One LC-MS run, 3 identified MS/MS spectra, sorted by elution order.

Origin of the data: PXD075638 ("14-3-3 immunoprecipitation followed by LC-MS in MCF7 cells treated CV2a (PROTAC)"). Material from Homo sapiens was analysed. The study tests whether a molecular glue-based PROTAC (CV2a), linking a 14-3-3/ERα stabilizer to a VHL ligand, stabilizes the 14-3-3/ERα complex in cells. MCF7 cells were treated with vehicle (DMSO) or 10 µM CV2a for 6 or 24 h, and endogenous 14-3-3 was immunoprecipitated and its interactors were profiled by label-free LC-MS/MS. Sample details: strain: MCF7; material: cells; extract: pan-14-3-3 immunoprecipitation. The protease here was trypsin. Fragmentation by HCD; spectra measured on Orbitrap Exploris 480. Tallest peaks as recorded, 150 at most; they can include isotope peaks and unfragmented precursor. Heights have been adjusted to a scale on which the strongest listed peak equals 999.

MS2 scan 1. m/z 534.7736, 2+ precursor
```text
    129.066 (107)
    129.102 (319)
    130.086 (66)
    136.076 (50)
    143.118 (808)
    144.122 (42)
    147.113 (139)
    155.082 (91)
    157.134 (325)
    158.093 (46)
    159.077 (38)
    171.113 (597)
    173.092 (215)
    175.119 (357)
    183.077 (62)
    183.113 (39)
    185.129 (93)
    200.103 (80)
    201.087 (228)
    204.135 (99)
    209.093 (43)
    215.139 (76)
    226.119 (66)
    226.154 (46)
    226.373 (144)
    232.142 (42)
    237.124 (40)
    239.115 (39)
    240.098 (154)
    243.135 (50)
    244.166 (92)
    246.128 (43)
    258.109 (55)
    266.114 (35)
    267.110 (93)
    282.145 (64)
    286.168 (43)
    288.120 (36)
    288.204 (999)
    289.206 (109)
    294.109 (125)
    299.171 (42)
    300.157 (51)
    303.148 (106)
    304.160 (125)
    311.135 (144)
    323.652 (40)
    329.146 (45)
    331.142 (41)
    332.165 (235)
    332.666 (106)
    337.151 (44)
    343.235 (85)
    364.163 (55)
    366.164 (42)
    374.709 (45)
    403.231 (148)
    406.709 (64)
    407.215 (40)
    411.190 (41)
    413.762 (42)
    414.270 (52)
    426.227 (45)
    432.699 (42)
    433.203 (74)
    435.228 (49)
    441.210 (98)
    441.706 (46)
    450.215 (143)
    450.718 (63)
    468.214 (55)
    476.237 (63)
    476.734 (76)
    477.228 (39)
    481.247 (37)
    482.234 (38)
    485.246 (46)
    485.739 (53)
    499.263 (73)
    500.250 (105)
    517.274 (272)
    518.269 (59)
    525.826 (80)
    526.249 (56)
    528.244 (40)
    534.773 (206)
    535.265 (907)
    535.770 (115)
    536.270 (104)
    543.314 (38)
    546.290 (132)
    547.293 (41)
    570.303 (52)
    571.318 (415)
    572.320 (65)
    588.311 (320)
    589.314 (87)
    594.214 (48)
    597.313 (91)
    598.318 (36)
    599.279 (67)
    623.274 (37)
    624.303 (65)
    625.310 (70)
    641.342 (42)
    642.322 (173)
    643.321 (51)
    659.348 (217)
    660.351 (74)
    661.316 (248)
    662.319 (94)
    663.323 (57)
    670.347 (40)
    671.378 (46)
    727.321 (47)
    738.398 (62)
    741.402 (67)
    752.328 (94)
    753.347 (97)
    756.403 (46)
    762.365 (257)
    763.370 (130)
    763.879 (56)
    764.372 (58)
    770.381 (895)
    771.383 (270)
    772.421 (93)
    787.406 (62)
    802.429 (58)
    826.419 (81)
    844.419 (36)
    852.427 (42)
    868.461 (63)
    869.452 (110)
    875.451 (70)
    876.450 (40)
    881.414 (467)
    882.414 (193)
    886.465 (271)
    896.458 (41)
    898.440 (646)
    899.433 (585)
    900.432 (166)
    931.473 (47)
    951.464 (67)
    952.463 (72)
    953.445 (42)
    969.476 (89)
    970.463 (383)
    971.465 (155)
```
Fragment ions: 175.119 [y1 +R], 288.204 [y2 +L], 403.231 [y3 +D], 517.274 [y4 +N], 588.311 [y5 +A], 659.348 [y6 +A], 787.406 [y7 +Q], 898.440 [y8 +E(-h2o)], 969.476 [y9 +A], 485.246 [y9++], 171.113 [b2 +VA], 282.145 [b3 +E(-h2o)], 481.247 [b5 +QA], 158.093 [y1-NH3], 499.263 [y4-H2O], 500.250 [y4-NH3], 570.303 [y5-H2O], 641.342 [y6-H2O], 642.322 [y6-NH3], 770.381 [y7-NH3], 881.414 [y8-NH3], 441.210 [y8-NH3++], 951.464 [y9-H2O], 476.237 [y9-H2O++], 476.734 [y9-NH3++], 143.118 [a2], 534.773 [parent++], 155.082 [int. AE(-h2o)-CO], 183.077 [int. AE(-h2o)], 200.103 [int. QA], 240.098 [int. E(-h2o)Q], 311.135 [int. AE(-h2o)Q], 144.122 [a2 isotope], 289.206 [y2 isotope], 589.314 [y5 isotope], 643.321 [y6-NH3 isotope], 660.351 [y6 isotope], 771.383 [y7-NH3 isotope], 882.414 [y8-NH3 isotope], 952.463 [y9-H2O isotope]
Call: VAE(-h2o)QAANDLR, 0.90
Precursor mass error: -3.1 ppm
Residues whose order the peaks leave open: none

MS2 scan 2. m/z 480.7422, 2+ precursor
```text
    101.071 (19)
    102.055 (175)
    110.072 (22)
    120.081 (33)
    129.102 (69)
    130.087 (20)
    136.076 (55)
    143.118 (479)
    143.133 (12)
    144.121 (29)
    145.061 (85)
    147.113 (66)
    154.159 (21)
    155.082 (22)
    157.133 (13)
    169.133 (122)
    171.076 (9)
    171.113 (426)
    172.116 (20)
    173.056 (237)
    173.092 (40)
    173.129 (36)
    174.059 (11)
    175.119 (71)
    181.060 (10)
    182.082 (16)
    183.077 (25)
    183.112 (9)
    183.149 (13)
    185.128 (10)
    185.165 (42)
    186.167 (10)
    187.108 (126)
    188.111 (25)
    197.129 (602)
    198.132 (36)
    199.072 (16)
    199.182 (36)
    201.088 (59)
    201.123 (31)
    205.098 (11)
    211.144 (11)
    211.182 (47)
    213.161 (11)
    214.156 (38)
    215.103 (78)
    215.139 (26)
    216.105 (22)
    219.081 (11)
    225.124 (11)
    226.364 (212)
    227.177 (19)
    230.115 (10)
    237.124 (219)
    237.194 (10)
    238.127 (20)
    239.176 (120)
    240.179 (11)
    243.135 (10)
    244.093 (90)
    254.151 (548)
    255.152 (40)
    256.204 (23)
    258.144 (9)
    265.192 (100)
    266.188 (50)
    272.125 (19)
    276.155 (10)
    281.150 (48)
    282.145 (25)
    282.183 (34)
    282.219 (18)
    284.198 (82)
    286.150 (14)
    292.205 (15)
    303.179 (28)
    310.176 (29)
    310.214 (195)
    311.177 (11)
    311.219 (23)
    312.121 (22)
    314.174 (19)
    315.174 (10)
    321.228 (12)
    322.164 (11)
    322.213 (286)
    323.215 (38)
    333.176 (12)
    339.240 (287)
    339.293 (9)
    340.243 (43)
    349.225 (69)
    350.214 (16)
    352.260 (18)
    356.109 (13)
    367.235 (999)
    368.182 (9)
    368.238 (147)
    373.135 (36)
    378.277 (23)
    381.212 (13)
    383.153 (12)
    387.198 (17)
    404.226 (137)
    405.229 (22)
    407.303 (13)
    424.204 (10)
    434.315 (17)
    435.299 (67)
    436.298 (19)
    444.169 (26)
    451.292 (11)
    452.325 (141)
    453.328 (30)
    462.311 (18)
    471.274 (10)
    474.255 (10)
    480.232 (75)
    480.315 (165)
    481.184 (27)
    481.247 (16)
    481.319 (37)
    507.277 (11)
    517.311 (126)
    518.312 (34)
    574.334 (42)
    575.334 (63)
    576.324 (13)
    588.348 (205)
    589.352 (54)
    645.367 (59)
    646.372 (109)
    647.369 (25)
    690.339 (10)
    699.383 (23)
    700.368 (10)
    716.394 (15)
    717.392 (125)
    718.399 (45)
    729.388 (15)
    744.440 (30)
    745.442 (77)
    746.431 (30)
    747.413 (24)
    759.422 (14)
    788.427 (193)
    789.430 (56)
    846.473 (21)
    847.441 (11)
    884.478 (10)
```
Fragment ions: 175.119 [y1 +R], 303.179 [y2 +Q], 404.226 [y3 +T], 517.311 [y4 +L], 588.348 [y5 +A], 717.392 [y6 +E], 788.427 [y7 +A], 173.056 [b1 +(carb)-E], 244.093 [b2 +A], 373.135 [b3 +E], 444.169 [b4 +A], 286.150 [y2-NH3], 387.198 [y3-NH3], 699.383 [y6-H2O], 700.368 [y6-NH3], 145.061 [a1], 101.071 [immonium Q], 102.055 [immonium E], 174.059 [b1 isotope], 405.229 [y3 isotope], 518.312 [y4 isotope], 589.352 [y5 isotope], 718.399 [y6 isotope], 789.430 [y7 isotope]
Call: (carb)-EAEALTQR, 0.90
Precursor mass error: +2.7 ppm
Residues whose order the peaks leave open: none

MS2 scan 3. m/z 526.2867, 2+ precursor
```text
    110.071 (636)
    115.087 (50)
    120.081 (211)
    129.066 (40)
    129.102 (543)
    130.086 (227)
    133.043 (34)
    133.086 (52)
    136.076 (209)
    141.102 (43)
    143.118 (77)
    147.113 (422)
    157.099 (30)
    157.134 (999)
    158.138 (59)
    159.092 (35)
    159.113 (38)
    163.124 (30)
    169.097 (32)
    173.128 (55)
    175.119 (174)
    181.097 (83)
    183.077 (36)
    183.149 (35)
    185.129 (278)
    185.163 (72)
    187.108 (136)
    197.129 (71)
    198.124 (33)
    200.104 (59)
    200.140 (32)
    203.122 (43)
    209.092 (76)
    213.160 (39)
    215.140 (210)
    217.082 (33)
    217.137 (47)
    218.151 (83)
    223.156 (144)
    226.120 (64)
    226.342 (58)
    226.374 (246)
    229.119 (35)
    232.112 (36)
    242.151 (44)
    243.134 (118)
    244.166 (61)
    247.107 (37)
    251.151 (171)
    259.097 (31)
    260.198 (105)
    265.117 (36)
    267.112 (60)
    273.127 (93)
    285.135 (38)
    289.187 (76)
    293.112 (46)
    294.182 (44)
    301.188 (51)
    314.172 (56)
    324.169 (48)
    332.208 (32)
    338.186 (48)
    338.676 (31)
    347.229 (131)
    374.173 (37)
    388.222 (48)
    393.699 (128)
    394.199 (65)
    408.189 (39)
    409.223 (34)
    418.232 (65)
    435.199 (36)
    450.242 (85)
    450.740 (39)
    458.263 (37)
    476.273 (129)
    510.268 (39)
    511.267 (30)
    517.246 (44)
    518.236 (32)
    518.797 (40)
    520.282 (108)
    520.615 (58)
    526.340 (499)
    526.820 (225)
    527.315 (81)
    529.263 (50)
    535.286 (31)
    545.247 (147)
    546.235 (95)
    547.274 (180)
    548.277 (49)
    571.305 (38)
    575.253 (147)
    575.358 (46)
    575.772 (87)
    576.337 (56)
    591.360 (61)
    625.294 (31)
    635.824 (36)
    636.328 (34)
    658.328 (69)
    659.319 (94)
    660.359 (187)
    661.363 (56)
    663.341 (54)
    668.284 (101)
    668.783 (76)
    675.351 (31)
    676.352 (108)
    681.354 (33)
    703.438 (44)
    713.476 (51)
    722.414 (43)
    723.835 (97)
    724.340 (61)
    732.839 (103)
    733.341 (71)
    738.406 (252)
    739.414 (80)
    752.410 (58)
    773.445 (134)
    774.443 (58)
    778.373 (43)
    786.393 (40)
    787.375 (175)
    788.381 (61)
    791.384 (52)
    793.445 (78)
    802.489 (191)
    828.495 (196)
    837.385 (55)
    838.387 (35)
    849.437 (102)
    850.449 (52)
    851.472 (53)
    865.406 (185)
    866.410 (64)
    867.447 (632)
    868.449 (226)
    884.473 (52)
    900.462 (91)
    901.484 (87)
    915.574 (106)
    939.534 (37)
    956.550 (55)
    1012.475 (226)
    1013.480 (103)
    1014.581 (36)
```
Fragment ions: 147.113 [y1 +K], 260.198 [y2 +L], 347.229 [y3 +S], 476.273 [y4 +E], 738.406 [y6 +YV], 867.447 [y7 +E], 185.129 [b2 +AI], 314.172 [b3 +E], 129.102 [y1-H2O], 130.086 [y1-NH3], 458.263 [y4-H2O], 849.437 [y7-H2O], 157.134 [a2], 136.076 [immonium Y], 158.138 [a2 isotope], 739.414 [y6 isotope], 868.449 [y7 isotope]
Call: AIEYVESLK, 0.99
Precursor mass error: -0.8 ppm
Residues whose order the peaks leave open: A1-I2, Y4-V5